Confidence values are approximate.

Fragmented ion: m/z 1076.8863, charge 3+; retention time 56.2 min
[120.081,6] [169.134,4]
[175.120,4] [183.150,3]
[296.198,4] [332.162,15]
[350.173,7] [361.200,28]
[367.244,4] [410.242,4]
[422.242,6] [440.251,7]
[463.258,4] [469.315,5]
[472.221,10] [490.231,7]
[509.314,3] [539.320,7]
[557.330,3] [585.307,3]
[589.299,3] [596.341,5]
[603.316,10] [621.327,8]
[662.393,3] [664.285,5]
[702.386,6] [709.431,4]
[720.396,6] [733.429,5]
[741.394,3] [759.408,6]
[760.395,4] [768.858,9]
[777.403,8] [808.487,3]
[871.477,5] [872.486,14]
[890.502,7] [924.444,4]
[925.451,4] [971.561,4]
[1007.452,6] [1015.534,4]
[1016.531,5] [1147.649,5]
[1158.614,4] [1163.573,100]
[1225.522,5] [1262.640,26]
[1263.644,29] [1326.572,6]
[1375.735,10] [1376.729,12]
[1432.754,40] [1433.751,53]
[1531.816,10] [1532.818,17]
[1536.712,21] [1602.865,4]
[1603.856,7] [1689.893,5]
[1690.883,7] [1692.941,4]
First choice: KLNIPSFFTVLDGFIPLTSMSELDEQMR, fairly high
Modified residues: none
Theoretical neutral mass: 3227.6247 Da
Share of listed intensity explained: 11%
Organism: Nitratidesulfovibrio vulgaris
Precursor neutral mass: 3227.637 Da
Fragment annotation: 120.081: imm. F | 175.120: y1 | 469.315: b4 | 768.858: y13++ | 1007.452: y8 | 1147.649: b10 | 1225.522: y10 | 1326.572: y11 | 1536.712: y13 | 1692.941: b15
Likely co-fragmented peptide: YSVLSAVGLVPAAFLGMDWR (2+), giving 350.173: b3 | 361.200: y2 | 463.258: b4 | 621.327: b6 | 720.396: b7 | 890.502: b9 | 924.444: y7 | 1163.573: y10 | 1262.640: y11 | 1432.754: y13 | 1531.816: y14 | 1689.893: y16

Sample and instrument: The study's record names Nitratidesulfovibrio vulgaris str. Hildenborough and Methanococcus maripaludis S2. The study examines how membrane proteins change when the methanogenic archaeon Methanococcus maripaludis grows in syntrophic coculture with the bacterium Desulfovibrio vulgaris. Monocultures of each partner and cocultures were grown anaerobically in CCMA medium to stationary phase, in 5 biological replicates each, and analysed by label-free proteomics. Sample conditions: material: whole cells; medium: CCMA medium, anaerobic, 37 °C; time: stationary phase. Proteins were cut into peptides with trypsin. Setup: Orbitrap Exploris 480, HCD.